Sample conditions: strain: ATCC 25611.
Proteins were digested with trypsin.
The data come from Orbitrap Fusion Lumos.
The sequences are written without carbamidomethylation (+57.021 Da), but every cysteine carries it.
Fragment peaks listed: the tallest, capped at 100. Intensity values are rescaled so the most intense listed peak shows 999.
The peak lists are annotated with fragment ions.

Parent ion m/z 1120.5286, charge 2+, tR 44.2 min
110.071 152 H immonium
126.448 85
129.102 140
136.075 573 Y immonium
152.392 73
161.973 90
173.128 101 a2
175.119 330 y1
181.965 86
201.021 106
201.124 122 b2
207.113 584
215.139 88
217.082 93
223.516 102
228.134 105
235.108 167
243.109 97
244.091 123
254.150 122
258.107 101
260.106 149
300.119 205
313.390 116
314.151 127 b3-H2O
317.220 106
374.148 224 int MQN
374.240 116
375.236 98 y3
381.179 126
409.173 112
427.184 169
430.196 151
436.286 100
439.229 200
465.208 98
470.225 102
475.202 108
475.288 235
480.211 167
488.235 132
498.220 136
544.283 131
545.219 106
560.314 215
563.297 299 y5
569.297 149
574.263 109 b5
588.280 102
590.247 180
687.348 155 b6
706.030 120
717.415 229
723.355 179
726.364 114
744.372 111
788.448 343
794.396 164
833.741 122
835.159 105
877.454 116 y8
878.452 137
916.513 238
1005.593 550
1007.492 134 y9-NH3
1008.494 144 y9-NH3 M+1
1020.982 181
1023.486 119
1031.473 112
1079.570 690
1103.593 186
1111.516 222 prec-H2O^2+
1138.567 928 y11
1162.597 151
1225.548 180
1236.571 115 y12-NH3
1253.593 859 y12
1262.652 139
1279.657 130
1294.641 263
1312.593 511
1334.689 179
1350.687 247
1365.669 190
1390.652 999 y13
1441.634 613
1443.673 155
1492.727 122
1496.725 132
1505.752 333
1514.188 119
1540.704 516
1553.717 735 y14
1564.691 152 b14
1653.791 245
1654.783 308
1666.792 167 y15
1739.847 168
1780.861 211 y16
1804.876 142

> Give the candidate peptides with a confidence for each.
VTMQNLYHDGGFSNIGMSLR - firm

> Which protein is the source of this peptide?
Enoyl-[acyl-carrier-protein] reductase [NADH] (CLI71_03155, A0A1P8JJZ2), residues 244 to 263; the same sequence is also encoded elsewhere (other genes: 4).

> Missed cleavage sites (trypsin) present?
The peptide contains none.

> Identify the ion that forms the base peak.
Peak at m/z 1390.652, assigned y13: the last 13 residues (HDGGFSNIGMSLR), charge 1+.